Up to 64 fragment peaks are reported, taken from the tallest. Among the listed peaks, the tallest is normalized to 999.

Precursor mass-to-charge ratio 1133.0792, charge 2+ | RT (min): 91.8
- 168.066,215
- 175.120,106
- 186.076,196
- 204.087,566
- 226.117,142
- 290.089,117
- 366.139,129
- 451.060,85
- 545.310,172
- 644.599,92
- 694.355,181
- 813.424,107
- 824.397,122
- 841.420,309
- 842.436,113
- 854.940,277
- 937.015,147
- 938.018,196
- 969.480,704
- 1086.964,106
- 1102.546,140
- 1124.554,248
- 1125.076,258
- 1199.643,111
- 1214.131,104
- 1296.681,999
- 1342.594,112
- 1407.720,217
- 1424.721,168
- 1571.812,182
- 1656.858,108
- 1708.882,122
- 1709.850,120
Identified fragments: 175.120 -> y1, 545.310 -> y5, 1199.643 -> y11, 1296.681 -> y12, 1424.721 -> y13, 1571.812 -> y14, 1708.882 -> y15, 854.940 -> y15++, 694.355 -> b7, 841.420 -> b8, 969.480 -> b9, 1407.720 -> y13-NH3, 813.424 -> a8, 1124.554 -> precursor-NH3++, 226.117 -> int QP, 842.436 -> b8 isotope
Match: GTIEGVHFQPPDTLLDAEAVR (prob. 0.90)
Mods: none
Molecular formula: C100H157N27O33
Calculated monoisotopic mass: 2264.1437 Da
Mass error: +0.1 ppm
Cleavages seen: 7 of 20
Protein: Laminin subunit alpha-1 (Lama1, P19137)
Residues: 1196-1216
Protein's organism: Mus musculus
Measured neutral mass: 2264.144 Da

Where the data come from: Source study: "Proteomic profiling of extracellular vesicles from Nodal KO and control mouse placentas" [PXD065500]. Taxon: Mus musculus. Sample conditions: material: placental extracellular vesicles; time: embryonic day 10.5; extract: size exclusion chromatography EVs, gel band. The protease used was trypsin. Tandem mass spectra were obtained on Orbitrap Fusion.